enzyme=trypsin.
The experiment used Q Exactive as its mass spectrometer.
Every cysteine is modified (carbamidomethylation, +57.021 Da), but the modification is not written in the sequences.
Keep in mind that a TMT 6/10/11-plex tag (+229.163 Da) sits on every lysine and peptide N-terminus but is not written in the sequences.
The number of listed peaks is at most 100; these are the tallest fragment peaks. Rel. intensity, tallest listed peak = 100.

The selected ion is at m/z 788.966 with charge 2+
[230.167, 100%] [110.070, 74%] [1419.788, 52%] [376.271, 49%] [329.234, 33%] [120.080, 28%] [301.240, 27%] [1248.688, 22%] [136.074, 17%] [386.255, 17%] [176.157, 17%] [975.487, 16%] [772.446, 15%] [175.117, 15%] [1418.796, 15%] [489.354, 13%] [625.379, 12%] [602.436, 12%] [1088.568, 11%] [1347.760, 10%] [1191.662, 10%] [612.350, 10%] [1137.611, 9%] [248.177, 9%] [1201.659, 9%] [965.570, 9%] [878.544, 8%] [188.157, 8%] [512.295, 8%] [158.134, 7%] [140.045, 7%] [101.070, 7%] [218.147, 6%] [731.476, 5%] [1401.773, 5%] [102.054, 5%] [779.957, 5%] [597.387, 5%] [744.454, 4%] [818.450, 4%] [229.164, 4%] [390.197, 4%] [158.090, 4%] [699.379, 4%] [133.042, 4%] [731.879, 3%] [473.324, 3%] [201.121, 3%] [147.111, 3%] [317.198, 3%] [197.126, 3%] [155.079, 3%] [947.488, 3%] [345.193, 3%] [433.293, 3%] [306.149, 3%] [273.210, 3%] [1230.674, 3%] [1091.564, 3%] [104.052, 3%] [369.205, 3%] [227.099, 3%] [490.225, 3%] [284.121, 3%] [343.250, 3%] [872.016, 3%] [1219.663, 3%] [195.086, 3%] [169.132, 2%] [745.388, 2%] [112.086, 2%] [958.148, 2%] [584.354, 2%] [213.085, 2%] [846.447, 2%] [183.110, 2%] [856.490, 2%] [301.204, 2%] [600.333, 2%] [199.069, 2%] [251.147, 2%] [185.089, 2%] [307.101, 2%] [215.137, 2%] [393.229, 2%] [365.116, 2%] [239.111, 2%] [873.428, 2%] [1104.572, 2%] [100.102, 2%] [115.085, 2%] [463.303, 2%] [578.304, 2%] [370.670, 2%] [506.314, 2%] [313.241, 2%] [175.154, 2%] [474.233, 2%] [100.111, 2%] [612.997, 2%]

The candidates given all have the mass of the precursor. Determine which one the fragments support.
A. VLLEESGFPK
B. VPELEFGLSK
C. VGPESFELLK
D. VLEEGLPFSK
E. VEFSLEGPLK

C - VGPESFELLK.

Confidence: secure, 99%
Fragment assignments: immonium E 102.054 | immonium F 120.080 | intact tag 230.167 | int GPE 284.121 | a1 301.240 | b1 329.234 | y1 376.271 | b2 386.255 | int FEL 390.197 | y2 489.354 | a4 584.354 | y3 602.436 | b4 612.350 | b5 699.379 | y4 731.476 | precursor-H2O++ 779.957 | a6 818.450 | b6 846.447 | y5 878.544 | a7 947.488 | y6 965.570 | b7 975.487 | b8 1088.568 | y8 1191.662 | b9 1201.659 | y9-H2O 1230.674 | y9 1248.688